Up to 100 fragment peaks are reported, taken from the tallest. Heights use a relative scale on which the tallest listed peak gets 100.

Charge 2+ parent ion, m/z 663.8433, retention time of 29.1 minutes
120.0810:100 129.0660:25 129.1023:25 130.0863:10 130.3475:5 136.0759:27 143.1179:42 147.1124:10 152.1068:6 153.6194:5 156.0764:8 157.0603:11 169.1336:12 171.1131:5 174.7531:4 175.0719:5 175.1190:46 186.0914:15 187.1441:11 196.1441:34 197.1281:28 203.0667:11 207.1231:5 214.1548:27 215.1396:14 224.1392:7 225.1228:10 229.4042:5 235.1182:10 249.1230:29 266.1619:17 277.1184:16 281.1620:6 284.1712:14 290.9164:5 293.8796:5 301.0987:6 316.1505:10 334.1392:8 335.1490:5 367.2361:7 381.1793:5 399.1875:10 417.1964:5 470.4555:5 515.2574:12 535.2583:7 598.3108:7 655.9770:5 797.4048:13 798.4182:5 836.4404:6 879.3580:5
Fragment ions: y(1)-H2O (129.1023), y(1)-NH3 (130.0863), y(1) (147.1124), a(2) (175.0719), b(2) (203.0667), y(2)-H2O (266.1619), y(2) (284.1712), b(3) (316.1505), b(4)-H2O (399.1875), b(4) (417.1964), y(4) (598.3108), y(6) (797.4048)
Assignment: SDLTLAQWQHK (prob. 90%)
Molecular formula: C59H91N17O18
Error: -0.6 ppm
Explained intensity: 19%
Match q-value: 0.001
Measured neutral mass: 1325.672 Da

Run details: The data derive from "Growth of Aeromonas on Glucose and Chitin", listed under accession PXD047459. The study's record names Aeromonas bestiarum and Aeromonas rivuli. Recorded for this sample: strain: DSM 13956; material: culture supernatant (secretome); medium: M9 minimal medium with amorphous chitin 0.5 g/L. Protease used: trypsin. MS instrument: Q Exactive HF | fragmentation: HCD.